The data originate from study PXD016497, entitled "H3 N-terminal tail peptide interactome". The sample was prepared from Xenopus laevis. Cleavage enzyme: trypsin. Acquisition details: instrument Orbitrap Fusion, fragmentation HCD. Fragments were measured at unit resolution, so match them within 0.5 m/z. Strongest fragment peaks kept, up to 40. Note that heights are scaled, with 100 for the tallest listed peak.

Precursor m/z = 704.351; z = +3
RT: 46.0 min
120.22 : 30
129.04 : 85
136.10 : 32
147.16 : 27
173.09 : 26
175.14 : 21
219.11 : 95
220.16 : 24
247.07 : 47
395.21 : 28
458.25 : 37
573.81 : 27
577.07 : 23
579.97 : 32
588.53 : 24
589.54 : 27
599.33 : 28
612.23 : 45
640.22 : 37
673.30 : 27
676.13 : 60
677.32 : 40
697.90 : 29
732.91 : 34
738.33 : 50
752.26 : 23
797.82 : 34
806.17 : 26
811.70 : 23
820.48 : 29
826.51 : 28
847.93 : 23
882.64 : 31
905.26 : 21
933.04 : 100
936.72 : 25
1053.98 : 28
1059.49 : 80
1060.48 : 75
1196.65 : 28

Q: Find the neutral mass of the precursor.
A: Subtract 1.00728 from the m/z and multiply the result by 3: 2110.031 Da.

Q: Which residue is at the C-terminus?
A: That is arginine (R).

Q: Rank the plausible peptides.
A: FVTAVEMHHPEFVEPVSR
Reliability: 0.99

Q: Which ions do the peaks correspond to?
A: Imm-F at 120.22; y(1) at 175.14; a(2) at 219.11; b(2) at 247.07; y(4) at 458.25; b(11)++ at 640.22; y(12)++ at 732.91; y(13)++ at 797.82; y(15)++ at 882.64; y(16)++ at 933.04; y(9) at 1059.49; y(10) at 1196.65

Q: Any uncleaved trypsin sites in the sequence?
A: No.

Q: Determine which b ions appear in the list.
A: b2 and b11.

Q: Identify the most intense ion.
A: The annotation at m/z 933.04 is y(16)++, which stands for the last 16 residues (TAVEMHHPEFVEPVSR), charge 2+.